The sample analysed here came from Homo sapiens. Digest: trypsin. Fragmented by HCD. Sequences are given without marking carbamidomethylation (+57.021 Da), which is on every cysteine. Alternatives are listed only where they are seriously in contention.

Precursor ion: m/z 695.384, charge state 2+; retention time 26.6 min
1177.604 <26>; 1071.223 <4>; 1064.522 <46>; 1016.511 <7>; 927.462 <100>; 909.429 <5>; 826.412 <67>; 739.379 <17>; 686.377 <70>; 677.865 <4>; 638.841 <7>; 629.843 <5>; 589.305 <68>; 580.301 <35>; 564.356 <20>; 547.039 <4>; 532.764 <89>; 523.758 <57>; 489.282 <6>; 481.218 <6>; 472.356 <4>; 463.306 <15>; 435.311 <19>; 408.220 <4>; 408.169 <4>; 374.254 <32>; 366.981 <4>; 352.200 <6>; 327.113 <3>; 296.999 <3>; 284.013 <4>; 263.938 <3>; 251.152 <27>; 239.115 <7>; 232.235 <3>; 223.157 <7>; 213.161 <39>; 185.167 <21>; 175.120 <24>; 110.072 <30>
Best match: LVLHTSSYDAKR
Confidence in the match: very high
Competing matches: n/a
Modified residues: none | Monoisotopic mass: 1388.7412 Da | Protein match: Protein-arginine deiminase type-3 (PADI3, Q9ULW8) | Residues: 199-210 | Stretches of unproven order: S7-Y8, A10-K11
Labelled peaks:
1177.604 <26> <y10>; 1071.223 <4> <n/a>; 1064.522 <46> <y9>; 1016.511 <7> <b9>; 927.462 <100> <y8>; 909.429 <5> <n/a>; 826.412 <67> <y7>; 739.379 <17> <y6>; 686.377 <70> <precursor-H2O²⁺>; 677.865 <4> <n/a>; 638.841 <7> <y11²⁺>; 629.843 <5> <n/a>; 589.305 <68> <y10²⁺>; 580.301 <35> <y10-H2O²⁺>; 564.356 <20> <b5>; 547.039 <4> <n/a>; 532.764 <89> <y9²⁺>; 523.758 <57> <y9-H2O²⁺>; 489.282 <6> <y4>; 481.218 <6> <n/a>; 472.356 <4> <n/a>; 463.306 <15> <b4>; 435.311 <19> <a4>; 408.220 <4> <n/a>; 408.169 <4> <n/a>; 374.254 <32> <y3>; 366.981 <4> <n/a>; 352.200 <6> <internal LHT>; 327.113 <3> <n/a>; 296.999 <3> <n/a>; 284.013 <4> <n/a>; 263.938 <3> <n/a>; 251.152 <27> <internal LH>; 239.115 <7> <internal HT>; 232.235 <3> <n/a>; 223.157 <7> <internal LH-CO>; 213.161 <39> <b2>; 185.167 <21> <a2>; 175.120 <24> <y1>; 110.072 <30> <immonium H>